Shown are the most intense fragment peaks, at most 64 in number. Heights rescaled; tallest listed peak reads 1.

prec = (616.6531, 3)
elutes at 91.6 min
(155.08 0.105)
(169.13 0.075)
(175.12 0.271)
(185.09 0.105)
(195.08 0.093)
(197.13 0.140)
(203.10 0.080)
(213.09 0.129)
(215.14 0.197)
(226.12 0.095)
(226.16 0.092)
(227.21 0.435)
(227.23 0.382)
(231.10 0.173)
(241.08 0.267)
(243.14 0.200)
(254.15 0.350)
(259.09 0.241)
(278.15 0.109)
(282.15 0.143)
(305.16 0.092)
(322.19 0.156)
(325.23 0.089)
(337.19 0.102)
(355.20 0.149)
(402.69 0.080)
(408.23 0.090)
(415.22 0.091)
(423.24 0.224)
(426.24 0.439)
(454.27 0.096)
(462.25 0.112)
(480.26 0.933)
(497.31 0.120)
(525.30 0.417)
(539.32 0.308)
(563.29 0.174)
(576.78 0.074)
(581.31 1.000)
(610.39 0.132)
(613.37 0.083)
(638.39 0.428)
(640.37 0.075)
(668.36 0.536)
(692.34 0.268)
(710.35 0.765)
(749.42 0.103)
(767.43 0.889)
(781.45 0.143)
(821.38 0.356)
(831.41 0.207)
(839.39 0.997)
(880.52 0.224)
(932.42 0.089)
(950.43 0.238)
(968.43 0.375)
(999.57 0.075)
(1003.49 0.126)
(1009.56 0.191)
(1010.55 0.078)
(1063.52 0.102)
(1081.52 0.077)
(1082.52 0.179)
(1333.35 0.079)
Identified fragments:
175.12 → y1
322.19 → y2
423.24 → y3
480.26 → y4
581.31 → y5
710.35 → y6
839.39 → y7
968.43 → y8
1081.52 → y9
197.13 → b2
254.15 → b3
454.27 → b5
525.30 → b6
638.39 → b7
767.43 → b8
880.52 → b9
1009.56 → b10
305.16 → y2-NH3
462.25 → y4-H2O
563.29 → y5-H2O
282.15 → y5-H2O^2
692.34 → y6-H2O
821.38 → y7-H2O
950.43 → y8-H2O
1063.52 → y9-H2O
749.42 → b8-H2O
169.13 → a2
226.16 → a3
497.31 → a6
610.39 → a7
155.08 → internal PG
203.10 → internal ET-CO
213.09 → internal ET-H2O
215.14 → internal IE-CO
231.10 → internal ET
241.08 → internal EE-H2O
243.14 → internal IE
259.09 → internal EE
355.20 → internal PGVT
415.22 → internal TAIE
426.24 → internal PGVTA
539.32 → internal PGVTAI
ID: VPGVTAIELEEETGTFR, 95%
PTMs: none; Formula: C81H130N20O29; Theoretical neutral mass: 1846.9313 Da; Backbone bonds with an ion: 14 of 16; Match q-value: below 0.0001; Organism: Danio rerio

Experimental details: The sample derives from Danio rerio. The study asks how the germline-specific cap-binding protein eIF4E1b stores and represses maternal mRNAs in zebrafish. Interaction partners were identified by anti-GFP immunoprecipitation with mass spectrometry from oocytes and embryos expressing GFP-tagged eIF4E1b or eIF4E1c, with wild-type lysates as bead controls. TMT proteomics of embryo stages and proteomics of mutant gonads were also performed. Digestion was done with trypsin. Fragmentation by HCD.